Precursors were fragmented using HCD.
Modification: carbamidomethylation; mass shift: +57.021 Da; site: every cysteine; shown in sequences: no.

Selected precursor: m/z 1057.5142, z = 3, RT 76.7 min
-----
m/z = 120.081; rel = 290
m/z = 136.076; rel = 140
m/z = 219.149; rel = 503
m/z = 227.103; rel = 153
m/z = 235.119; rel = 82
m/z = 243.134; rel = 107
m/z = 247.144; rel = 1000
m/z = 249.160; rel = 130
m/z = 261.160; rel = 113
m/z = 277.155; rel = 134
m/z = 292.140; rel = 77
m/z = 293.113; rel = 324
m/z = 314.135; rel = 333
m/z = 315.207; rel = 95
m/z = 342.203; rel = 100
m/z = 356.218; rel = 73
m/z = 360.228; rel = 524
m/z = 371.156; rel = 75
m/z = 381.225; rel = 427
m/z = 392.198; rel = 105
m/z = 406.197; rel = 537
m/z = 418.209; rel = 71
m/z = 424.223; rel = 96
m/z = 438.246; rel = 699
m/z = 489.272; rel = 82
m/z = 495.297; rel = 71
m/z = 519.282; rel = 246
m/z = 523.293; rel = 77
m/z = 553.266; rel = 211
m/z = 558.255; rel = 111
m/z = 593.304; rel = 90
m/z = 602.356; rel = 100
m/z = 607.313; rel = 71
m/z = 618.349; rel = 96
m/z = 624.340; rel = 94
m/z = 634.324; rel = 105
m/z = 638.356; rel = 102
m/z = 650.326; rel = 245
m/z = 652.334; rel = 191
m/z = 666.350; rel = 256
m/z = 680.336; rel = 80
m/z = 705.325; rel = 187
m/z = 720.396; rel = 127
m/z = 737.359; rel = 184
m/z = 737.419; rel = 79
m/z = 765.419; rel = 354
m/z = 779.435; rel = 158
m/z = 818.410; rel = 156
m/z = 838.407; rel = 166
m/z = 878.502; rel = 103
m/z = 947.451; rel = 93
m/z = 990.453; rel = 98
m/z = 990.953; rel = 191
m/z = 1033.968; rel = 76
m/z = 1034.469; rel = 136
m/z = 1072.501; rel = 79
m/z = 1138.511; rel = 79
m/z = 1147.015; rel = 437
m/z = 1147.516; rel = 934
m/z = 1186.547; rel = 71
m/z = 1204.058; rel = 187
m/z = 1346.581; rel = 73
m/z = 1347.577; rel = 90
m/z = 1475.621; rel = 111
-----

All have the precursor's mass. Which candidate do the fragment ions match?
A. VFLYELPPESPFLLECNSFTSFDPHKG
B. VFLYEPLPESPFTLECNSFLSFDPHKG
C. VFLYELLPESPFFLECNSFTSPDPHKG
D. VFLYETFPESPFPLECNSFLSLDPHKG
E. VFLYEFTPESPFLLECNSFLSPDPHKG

VFLYELLPESPFFLECNSFTSPDPHKG, candidate C. b and y ions matched: 7 for A, 6 for B, 17 for C, 7 for D and 9 for E.

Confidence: very high, 99%
Ion assignments: 120.081 -> F immonium, 136.076 -> Y immonium, 219.149 -> a(2), 227.103 -> int PE, 235.119 -> int PH, 243.134 -> int EL, 247.144 -> b(2), 249.160 -> int LY-CO, 261.160 -> int FL, 277.155 -> int LY, 293.113 -> int YE, 314.135 -> int PES, 356.218 -> int ELL, 360.228 -> b(3), 392.198 -> int PFF, 406.197 -> int LYE, 424.223 -> int FLY, 438.246 -> y(4), 495.297 -> a(4), 519.282 -> int LYEL, 523.293 -> b(4), 553.266 -> int FLYE, 558.255 -> int PESPF, 624.340 -> a(5), 634.324 -> b(5)-H2O, 650.326 -> y(6), 652.334 -> b(5), 705.325 -> int PESPFF, 737.359 -> y(7), 737.419 -> a(6), 765.419 -> b(6), 838.407 -> y(8), 878.502 -> b(7), 990.453 -> y(17) 2+, 990.953 -> y(17) 2+ M+1, 1033.968 -> y(18) 2+, 1034.469 -> y(18) 2+ M+1, 1072.501 -> y(10), 1138.511 -> y(20)-NH3 2+, 1147.015 -> y(20) 2+, 1147.516 -> y(20) 2+ M+1, 1186.547 -> y(11), 1346.581 -> y(12), 1347.577 -> y(12) M+1, 1475.621 -> y(13)